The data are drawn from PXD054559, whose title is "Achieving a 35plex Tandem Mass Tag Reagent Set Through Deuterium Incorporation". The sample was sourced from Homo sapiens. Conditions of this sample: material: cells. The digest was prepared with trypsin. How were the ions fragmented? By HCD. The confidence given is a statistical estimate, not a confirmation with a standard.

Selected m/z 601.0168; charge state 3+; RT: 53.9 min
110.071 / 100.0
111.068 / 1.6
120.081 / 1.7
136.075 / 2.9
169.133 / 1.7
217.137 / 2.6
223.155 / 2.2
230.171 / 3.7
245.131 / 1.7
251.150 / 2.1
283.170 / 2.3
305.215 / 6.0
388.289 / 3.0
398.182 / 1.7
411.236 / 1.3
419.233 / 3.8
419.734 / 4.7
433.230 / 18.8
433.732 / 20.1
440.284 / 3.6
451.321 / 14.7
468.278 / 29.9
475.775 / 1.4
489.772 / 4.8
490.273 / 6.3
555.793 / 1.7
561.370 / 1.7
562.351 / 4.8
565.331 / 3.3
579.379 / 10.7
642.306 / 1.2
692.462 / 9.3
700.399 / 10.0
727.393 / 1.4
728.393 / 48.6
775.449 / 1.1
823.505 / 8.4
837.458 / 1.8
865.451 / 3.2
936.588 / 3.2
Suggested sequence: (tmtpro)-YPYHLMLQK(tmtpro)
Estimated confidence: confident, 99%
Lower-ranked matches: none
PTMs: a TMTpro tag on the N-terminus and a TMTpro tag on K9 | Bond coverage: 8 of 8 | Protein match: E3 ubiquitin-protein ligase HUWE1 (HUWE1, Q7Z6Z7) | Location: 1148-1156 | Taxon: Homo sapiens | Order not fixed by the main ion series: none
Marked peaks:
- 451.321: y1
- 579.379: y2
- 692.462: y3
- 823.505: y4
- 936.588: y5
- 468.278: b1
- 565.331: b2
- 728.393: b3
- 865.451: b4
- 433.230: b4++
- 489.772: b5++
- 561.370: y2-H2O
- 562.351: y2-NH3
- 440.284: a1
- 700.399: a3
- 837.458: a4
- 217.137: int. LM-CO
- 223.155: int. HL-CO
- 245.131: int. LM
- 251.150: int. HL
- 398.182: int. PYH
- 642.306: int. PYHLM
- 110.071: Imm-H
- 136.075: Imm-Y
- 305.215: tag ion
- 433.732: b4++ 13C